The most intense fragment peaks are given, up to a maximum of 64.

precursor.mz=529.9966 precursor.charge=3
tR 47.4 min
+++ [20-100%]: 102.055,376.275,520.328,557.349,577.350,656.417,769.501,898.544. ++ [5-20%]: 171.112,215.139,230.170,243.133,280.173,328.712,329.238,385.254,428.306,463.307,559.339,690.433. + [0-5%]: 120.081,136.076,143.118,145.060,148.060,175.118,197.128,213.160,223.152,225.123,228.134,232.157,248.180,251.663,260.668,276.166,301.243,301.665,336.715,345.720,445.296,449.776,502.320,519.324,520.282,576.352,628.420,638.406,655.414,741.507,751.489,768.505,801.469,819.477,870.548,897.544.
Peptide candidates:
  (+229.16)-VVEVLELGGSK(+229.16) | 99%
Monoisotopic mass: 1586.9649 Da; Precursor mass error: +1.9 ppm; Matched intensity: 93%; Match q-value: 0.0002; Protein's organism: Oceanidesulfovibrio marinus; Residues whose order the peaks leave open: none
Assignments:
y4+: 577.350
b4+: 656.417
b6+: 898.544
y3+: 520.328
b5+: 769.501
b3+: 557.349
imm(E): 102.055
y1+: 376.275
y2+: 463.307
y5+: 690.433
cleaved tag: 230.170
internal-LE: 243.133
y4-H2O+: 559.339
internal-LE-CO: 215.139
internal-LG: 171.112
y4-H2O++: 280.173
b1+: 329.238
b2+: 428.306
internal-LE-H2O: 225.123
y6+: 819.477
a6+: 870.548
a4+: 628.420
y5++: 345.720
y3-H2O++: 251.663
y6-H2O+: 801.469
y3-H2O+: 502.320
a1+: 301.243
internal-LG-CO: 143.118
b4-H2O+: 638.406
y2-H2O++: 223.152
y2++: 232.157
a5+: 741.507
internal-LGG: 228.134
b5-H2O+: 751.489
y2-H2O+: 445.296
internal-GS: 145.060
y3++: 260.668
y5-H2O++: 336.715
internal-VL: 213.160

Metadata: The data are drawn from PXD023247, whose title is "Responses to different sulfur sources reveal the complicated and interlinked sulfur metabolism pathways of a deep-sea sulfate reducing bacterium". The material is from Oceanidesulfovibrio marinus. Sample conditions: run type: fraction series; strain: CS1; material: cells. The protease used was trypsin. Recorded with HCD fragmentation (instrument: Q Exactive Plus).